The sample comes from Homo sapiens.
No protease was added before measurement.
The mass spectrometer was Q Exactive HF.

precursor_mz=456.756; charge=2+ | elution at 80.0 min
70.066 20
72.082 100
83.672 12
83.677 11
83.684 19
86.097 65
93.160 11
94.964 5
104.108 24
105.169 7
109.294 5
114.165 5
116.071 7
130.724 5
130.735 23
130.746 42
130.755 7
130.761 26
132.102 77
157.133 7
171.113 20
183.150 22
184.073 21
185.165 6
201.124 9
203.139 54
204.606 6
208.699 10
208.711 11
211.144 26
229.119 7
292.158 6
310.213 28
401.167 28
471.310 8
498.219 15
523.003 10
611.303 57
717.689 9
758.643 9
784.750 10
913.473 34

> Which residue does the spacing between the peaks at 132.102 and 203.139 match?
Gap of 71.037 observed, consistent with residue mass 71.037 for alanine (A).

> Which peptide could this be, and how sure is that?
VEGDPIVAL
Confidence in the match: 98%

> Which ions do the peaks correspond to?
72.082 immonium V
132.102 y1
86.097 immonium L/I
611.303 b6
203.139 y2
401.167 b4
310.213 internal PIV
211.144 internal PI
183.150 internal PI-CO
171.113 internal VA
70.066 immonium P
498.219 b5
201.124 a2
229.119 b2

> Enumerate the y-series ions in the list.
y1 and y2.

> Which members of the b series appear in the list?
b2, b4, b5 and b6.